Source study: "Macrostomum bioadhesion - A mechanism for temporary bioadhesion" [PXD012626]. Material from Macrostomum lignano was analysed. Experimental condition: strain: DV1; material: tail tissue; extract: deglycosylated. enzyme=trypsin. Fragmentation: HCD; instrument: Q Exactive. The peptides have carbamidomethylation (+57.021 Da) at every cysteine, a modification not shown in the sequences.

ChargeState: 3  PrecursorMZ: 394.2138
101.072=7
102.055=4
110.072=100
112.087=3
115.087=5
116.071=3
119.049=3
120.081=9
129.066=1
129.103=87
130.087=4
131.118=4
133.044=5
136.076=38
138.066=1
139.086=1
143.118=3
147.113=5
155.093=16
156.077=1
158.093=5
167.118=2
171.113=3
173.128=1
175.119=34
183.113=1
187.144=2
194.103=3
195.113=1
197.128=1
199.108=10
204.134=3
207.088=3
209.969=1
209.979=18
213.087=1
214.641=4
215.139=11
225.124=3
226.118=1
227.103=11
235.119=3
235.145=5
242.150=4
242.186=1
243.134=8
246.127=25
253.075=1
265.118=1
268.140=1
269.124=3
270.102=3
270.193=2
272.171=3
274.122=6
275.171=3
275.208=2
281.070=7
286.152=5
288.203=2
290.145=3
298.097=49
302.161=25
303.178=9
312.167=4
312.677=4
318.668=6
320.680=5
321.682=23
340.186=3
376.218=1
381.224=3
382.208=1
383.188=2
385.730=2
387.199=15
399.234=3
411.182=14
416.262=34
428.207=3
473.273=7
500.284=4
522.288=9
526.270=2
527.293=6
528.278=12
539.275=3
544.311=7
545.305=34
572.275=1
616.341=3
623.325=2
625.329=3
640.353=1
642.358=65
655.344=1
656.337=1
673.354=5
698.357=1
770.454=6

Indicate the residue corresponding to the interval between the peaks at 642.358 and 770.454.
For a gap of 128.096, the match is lysine (K), with residue mass 128.095.

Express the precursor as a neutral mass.
Take the m/z, subtract 1.00728, multiply what remains by 3, and you get 1179.620 Da.

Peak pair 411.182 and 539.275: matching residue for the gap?
Measured gap 128.093 versus residue mass 128.095: a match to lysine (K).

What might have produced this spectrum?
1. HCLKPELQR: 0.99

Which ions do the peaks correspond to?
110.072 imm(H) | 642.358 y5+ | 298.097 b2+ | 416.262 y3+ | 175.119 y1+ | 545.305 y4+ | 246.127 CL-CO internal | 321.682 y5++ | 411.182 b3+ | 528.278 y4-NH3+ | 227.103 PE internal | 215.139 EL-CO internal | 199.108 PE-CO internal | 522.288 y8++ | 303.178 y2+ | 243.134 EL internal | 101.072 imm(Q) | 274.122 CL internal | 527.293 y4-H2O+ | 770.454 y6+ | 318.668 b5++ | 286.152 y2-NH3+ | 133.044 imm(C(cam)) | 158.093 y1-NH3+ | 312.677 y5-H2O++ | 102.055 imm(E) | 242.150 LQ internal | 112.087 imm(R-NH3) | 625.329 y5-NH3+ | 270.102 a2+ | 539.275 b4+ | 340.186 PEL internal | 399.234 y3-NH3+ | 225.124 EL-H2O internal | 385.730 y6++ | 383.188 b6++ | 242.186 LK internal

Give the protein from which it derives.
ATP synthase subunit epsilon, mitochondrial (BOX15_Mlig013170g3, A0A267G1V7), residues 30 to 38; number of other genes with the same peptide: 1.